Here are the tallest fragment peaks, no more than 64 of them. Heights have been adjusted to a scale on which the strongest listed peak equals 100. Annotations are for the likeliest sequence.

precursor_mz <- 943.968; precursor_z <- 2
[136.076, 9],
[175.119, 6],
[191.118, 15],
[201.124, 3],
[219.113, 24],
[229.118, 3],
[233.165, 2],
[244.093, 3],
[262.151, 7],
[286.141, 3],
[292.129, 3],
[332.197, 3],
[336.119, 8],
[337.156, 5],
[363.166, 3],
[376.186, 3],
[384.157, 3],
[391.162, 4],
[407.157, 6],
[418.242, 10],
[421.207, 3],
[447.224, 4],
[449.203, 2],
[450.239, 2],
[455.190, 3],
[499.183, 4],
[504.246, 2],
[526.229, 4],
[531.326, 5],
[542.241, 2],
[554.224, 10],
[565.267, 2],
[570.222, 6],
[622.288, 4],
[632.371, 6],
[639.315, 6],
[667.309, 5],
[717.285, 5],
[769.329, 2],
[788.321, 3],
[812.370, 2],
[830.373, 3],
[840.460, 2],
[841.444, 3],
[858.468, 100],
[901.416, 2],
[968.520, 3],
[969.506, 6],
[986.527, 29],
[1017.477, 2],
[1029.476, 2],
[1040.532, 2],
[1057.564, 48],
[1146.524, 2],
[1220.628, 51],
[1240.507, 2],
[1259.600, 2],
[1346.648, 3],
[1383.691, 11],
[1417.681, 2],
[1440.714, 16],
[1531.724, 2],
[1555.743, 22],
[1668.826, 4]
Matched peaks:
y(1): 175.119
y(2): 262.151
y(4): 418.242
y(5): 531.326
y(6): 632.371
y(8): 858.468
y(9): 986.527
y(10): 1057.564
y(11): 1220.628
y(12): 1383.691
y(13): 1440.714
y(14): 1555.743
y(15): 1668.826
b(2): 219.113
b(3): 332.197
b(4): 447.224
b(5): 504.246
b(6): 667.309
b(7): 830.373
b(8): 901.416
b(9): 1029.476
y(8)-H2O: 840.460
y(8)-NH3: 841.444
y(9)-H2O: 968.520
y(9)-NH3: 969.506
y(10)-NH3: 1040.532
a(2): 191.118
a(6): 639.315
ID-CO internal: 201.124
ID internal: 229.118
IDG internal: 286.141
DGY internal: 336.119
YAQ internal: 363.166
FID internal: 376.186
GYY internal: 384.157
IDGY internal: 449.203
GYYA internal: 455.190
DGYY internal: 499.183
YYAQ internal: 526.229
imm(Y): 136.076
Call: AFIDGYYAQPETLGVSR (0.99)
Formula: C86H127N21O27 | Monoisotopic mass: 1885.9210 Da | Cleavages seen: 13 of 16 | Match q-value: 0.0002

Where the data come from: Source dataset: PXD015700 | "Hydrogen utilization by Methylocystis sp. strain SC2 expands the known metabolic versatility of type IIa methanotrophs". Species: Methylocystis hydrogenophila. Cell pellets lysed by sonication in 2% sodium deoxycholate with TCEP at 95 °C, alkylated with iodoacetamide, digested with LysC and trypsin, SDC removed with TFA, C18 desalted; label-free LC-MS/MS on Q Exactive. Recorded for this sample: strain: SC2; material: cells. The enzyme used for digestion was trypsin. The data come from Q Exactive.